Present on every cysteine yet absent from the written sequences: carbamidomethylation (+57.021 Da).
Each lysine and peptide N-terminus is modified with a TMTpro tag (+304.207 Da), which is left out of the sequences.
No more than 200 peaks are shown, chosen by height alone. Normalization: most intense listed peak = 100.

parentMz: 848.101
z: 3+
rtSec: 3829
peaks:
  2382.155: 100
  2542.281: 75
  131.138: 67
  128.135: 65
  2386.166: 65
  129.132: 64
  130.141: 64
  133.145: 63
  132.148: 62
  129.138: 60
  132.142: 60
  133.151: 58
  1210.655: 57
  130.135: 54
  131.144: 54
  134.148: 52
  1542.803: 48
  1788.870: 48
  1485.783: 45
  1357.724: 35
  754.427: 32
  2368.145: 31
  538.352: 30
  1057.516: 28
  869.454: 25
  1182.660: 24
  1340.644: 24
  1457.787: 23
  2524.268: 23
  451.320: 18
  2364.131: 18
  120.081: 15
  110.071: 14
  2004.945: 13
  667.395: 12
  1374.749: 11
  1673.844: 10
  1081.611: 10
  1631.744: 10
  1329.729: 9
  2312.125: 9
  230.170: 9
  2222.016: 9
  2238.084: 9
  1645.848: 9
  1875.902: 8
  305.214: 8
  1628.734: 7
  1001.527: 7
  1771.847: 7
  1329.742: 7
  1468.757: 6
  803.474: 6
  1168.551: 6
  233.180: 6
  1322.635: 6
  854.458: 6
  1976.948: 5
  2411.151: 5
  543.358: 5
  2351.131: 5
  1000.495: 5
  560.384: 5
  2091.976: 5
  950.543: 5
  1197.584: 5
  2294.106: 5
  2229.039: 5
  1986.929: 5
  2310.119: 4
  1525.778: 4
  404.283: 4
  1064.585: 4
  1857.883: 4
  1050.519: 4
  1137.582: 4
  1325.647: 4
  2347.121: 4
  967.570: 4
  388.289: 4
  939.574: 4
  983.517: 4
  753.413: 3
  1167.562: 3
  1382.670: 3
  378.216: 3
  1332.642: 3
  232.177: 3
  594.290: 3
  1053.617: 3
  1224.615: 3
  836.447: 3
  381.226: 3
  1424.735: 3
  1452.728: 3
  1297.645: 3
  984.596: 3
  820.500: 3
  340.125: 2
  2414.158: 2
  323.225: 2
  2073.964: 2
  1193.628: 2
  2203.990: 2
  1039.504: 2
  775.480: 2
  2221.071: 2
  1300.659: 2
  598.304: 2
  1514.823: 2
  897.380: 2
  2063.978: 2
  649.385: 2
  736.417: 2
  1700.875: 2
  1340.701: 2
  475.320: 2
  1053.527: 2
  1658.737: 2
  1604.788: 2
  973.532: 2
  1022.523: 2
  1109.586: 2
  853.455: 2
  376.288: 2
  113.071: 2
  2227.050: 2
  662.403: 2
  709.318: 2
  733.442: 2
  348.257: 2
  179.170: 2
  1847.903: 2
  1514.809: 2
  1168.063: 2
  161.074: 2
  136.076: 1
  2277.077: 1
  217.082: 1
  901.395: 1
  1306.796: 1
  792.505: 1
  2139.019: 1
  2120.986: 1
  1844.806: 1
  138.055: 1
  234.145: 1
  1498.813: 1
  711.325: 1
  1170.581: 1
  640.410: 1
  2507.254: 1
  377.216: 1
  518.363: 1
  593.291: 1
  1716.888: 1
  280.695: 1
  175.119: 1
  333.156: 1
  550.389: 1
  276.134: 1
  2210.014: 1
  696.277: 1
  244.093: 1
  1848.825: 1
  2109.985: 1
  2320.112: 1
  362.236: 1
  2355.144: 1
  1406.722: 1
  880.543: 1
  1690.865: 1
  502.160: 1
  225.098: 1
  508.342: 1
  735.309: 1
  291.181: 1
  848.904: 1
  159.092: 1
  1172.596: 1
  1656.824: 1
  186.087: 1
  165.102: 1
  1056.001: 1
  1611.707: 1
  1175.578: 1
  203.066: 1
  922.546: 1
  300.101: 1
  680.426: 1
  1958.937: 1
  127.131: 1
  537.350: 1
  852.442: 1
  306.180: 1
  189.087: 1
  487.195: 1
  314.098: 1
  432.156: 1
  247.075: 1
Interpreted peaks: {"2542.281": "parent", "131.138": "tag reporter", "128.135": "tag reporter", "129.132": "tag reporter", "130.141": "tag reporter", "133.145": "tag reporter", "132.148": "tag reporter", "129.138": "tag reporter", "132.142": "tag reporter", "133.151": "tag reporter", "1210.655": "b7", "130.135": "tag reporter", "131.144": "tag reporter", "134.148": "tag reporter", "1542.803": "b10", "1788.870": "b12", "1485.783": "b9", "1357.724": "b8", "754.427": "y4", "538.352": "y2", "1057.516": "y7", "869.454": "y5", "1182.660": "a7", "1457.787": "a9", "451.320": "y1", "120.081": "Imm-F", "2004.945": "b14", "667.395": "y3", "1673.844": "b11", "1081.611": "b6", "1329.729": "a8", "1645.848": "a11", "1875.902": "b13", "305.214": "cleaved tag", "1771.847": "b12-NH3", "1468.757": "b9-NH3", "803.474": "b4-NH3", "1168.551": "y8-NH3", "1976.948": "a14", "543.358": "b2-NH3", "1000.495": "y6", "560.384": "b2", "2091.976": "b15", "950.543": "b5-NH3", "1986.929": "b14-H2O", "1525.778": "b10-NH3", "404.283": "b1", "1064.585": "b6-NH3", "1857.883": "b13-H2O", "967.570": "b5", "939.574": "a5", "1167.562": "y8-H2O", "1332.642": "y9", "1053.617": "a6", "820.500": "b4", "2073.964": "b15-H2O", "1193.628": "b7-NH3", "1039.504": "y7-H2O", "2063.978": "a15", "649.385": "y3-H2O", "736.417": "y4-H2O", "1340.701": "b8-NH3", "376.288": "a1", "1847.903": "a13", "1514.809": "a10", "136.076": "Imm-Y", "217.082": "int SE", "792.505": "a4", "2139.019": "y15", "2120.986": "y15-H2O", "640.410": "b3-NH3", "593.291": "y8(2+)", "280.695": "b2(2+)", "333.156": "int FQG", "276.134": "int FQ", "244.093": "int NE", "1656.824": "b11-NH3", "186.087": "int QG", "203.066": "int DS", "127.131": "tag reporter", "189.087": "int SE-CO", "432.156": "int QGMD", "247.075": "int MD"}
Possible sequences:
* VRPYFNEFQGMDSESK, probability 0.99
Mods: only the fixed ones | Monoisotopic mass: 2541.2819 Da | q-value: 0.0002 | Protein match: Roundabout guidance receptor 2 (Robo2, A0ABK0LCL0) | Taxon: Rattus norvegicus

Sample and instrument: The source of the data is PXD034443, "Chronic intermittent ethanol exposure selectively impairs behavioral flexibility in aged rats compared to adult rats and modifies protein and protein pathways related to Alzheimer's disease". In terms of species, the sample is from Rattus norvegicus. The sample: material: hippocampus; time: aged (70 weeks old at start); tmt mix: ethanol gavage and water gavage rats; fraction: 4. Cleaved with trypsin. Which instrument? Q Exactive HF.